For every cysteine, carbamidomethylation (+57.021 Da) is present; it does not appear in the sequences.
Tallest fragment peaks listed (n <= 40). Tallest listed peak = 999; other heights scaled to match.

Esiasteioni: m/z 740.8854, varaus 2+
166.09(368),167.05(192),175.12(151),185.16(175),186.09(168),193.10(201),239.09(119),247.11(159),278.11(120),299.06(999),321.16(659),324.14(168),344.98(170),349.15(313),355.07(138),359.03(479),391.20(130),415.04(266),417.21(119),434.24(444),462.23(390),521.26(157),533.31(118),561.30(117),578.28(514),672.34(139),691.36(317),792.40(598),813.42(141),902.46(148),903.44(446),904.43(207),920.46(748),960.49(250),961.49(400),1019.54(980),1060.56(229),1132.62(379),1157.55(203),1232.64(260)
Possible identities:
#1 AGGYLVQTLGGTSEK: 0.99
Theoretical neutral mass: 1479.7569 Da
Share of listed intensity explained: 56%
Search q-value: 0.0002
Protein match: 33 kDa chaperonin (hslO, O67810)
Measured neutral mass: 1479.756 Da
Cleavage: one end was not made by the enzyme
Marked peaks: 521.26: y5+ | 578.28: y6+ +G | 691.36: y7+ +L | 792.40: y8+ +T | 920.46: y9+ +Q | 1019.54: y10+ +V | 1132.62: y11+ +L | 186.09: b3+ +AGG | 349.15: b4+ +Y | 462.23: b5+ +L | 561.30: b6+ +V | 902.46: y9-H2O+ | 903.44: y9-NH3+ | 672.34: b7-NH3+ | 321.16: a4+ | 434.24: a5+ | 533.31: a6+ | 278.11: internal-GGY | 391.20: internal-GGYL

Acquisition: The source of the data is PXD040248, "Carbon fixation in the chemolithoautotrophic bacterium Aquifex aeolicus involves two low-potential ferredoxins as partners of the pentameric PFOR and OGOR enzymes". The sample comes from Aquifex aeolicus. Shotgun proteomic profiling of the chemolithoautotrophic hyperthermophile Aquifex aeolicus grown on hydrogen, thiosulfate and CO2, to check which carbon fixation enzymes (reverse TCA cycle, putative Wood-Ljungdahl-like pathway) are produced. These two runs are duplicate total-protein extracts prepared with the S-Trap method; there is no experimental contrast. Digested with trypsin. Which instrument and fragmentation? Q Exactive and HCD.